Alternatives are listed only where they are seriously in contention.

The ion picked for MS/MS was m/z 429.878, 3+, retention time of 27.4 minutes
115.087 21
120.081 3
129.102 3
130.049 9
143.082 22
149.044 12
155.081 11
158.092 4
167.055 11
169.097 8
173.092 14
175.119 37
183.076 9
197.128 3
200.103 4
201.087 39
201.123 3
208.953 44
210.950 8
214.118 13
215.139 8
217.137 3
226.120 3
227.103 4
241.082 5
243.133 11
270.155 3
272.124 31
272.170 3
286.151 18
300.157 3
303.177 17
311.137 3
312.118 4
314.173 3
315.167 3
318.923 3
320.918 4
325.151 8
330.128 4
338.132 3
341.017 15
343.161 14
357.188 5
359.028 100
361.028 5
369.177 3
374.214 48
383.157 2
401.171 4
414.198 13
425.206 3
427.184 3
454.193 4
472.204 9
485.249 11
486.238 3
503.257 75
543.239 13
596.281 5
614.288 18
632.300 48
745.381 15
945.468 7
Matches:
* AAAEAELEEAQR (99%)
Intensity explained: 64%; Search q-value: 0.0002; Protein match: Laminin subunit alpha-5 (LAMA5, A0A8C0Z4K3); Location: 2210-2221; Order not fixed by the main ion series: none
Fragment assignments:
115.087 21 a2
120.081 3 ?
129.102 3 ?
130.049 9 ?
143.082 22 b2
149.044 12 ?
155.081 11 ?
158.092 4 y1-NH3
167.055 11 ?
169.097 8 ?
173.092 14 internal AE-CO
175.119 37 y1
183.076 9 internal AE-H2O
197.128 3 ?
200.103 4 internal AQ
201.087 39 internal AE
201.123 3 ?
208.953 44 ?
210.950 8 ?
214.118 13 b3
215.139 8 internal EL-CO
217.137 3 ?
226.120 3 ?
227.103 4 ?
241.082 5 ?
243.133 11 internal EL
270.155 3 ?
272.124 31 internal AAE
272.170 3 ?
286.151 18 y2-NH3
300.157 3 ?
303.177 17 y2
311.137 3 ?
312.118 4 internal EAE-H2O
314.173 3 internal AEL
315.167 3 a4
318.923 3 ?
320.918 4 ?
325.151 8 b4-H2O
330.128 4 internal EAE
338.132 3 ?
341.017 15 ?
343.161 14 b4
357.188 5 y3-NH3
359.028 100 ?
361.028 5 ?
369.177 3 ?
374.214 48 y3
383.157 2 ?
401.171 4 ?
414.198 13 b5
425.206 3 ?
427.184 3 ?
454.193 4 ?
472.204 9 ?
485.249 11 y4-H2O
486.238 3 ?
503.257 75 y4
543.239 13 b6
596.281 5 ?
614.288 18 y5-H2O
632.300 48 y5
745.381 15 y6
945.468 7 y8

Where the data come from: The sample under study is from Canis lupus familiaris. The study asks whether polarized epithelial cells release distinct types of small extracellular vesicles from their apical and basolateral sides. Small extracellular vesicles were isolated from the conditioned media of polarized MDCK cells grown on culture inserts and analysed by shotgun proteomics. Experimental condition: strain: MDCK; material: small extracellular vesicles (100,000 g pellet) from conditioned medium; medium: culture medium without fetal bovine serum. The digestion used trypsin. The spectra were recorded on Q Exactive.